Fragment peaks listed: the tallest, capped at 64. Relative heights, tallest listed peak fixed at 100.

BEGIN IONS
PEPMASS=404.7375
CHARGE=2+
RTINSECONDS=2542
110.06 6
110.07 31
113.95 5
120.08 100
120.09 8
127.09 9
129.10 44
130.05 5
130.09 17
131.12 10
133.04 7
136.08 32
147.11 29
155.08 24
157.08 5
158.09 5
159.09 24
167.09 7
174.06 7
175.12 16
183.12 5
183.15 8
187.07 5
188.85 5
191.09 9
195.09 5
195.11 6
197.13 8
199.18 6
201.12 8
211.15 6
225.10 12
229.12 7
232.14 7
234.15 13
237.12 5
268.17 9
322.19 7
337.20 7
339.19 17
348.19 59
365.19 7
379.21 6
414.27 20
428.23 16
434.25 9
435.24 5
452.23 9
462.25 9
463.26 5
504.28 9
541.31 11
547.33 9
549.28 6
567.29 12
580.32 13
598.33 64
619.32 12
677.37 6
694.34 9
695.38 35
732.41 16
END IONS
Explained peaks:
- y1, 147.11
- y2, 234.15
- y4, 428.23
- y5, 541.31
- y6, 598.33
- y7, 695.38
- y7^2, 348.19
- b2, 211.15
- b3, 268.17
- y1-18, 129.10
- y1-17, 130.09
- y6-18, 580.32
- y7-18, 677.37
- y7-18^2, 339.19
- a2, 183.15
- internal GLGH, 365.19
- internal PGLGH, 462.25
- internal PGLGHS, 549.28
- immonium H, 110.07
Candidates, best first:
* LPGLGHSK - 0.99
Mods: none
Precursor mass error: +0.2 ppm
Intensity explained: 45%
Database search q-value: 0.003
Protein match: Putative protein-lysine deacylase ABHD14B (ABHD14B, Q96IU4)
Position in protein: 69-76
Protein's organism: Homo sapiens
Termini: one end was not made by the enzyme
Residues whose order the peaks leave open: G5-H6

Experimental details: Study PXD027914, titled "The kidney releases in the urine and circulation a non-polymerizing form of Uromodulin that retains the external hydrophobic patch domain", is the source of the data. Sampled organism(s): Homo sapiens. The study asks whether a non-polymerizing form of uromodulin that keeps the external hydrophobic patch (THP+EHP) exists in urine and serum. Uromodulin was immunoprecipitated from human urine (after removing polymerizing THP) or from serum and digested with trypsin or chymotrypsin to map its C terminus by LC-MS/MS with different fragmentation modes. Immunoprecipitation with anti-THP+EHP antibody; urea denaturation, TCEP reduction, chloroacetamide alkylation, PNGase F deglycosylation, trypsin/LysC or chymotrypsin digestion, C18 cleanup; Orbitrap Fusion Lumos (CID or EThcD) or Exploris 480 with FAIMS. Proteins were cut into peptides with trypsin. Fragmentation type: HCD.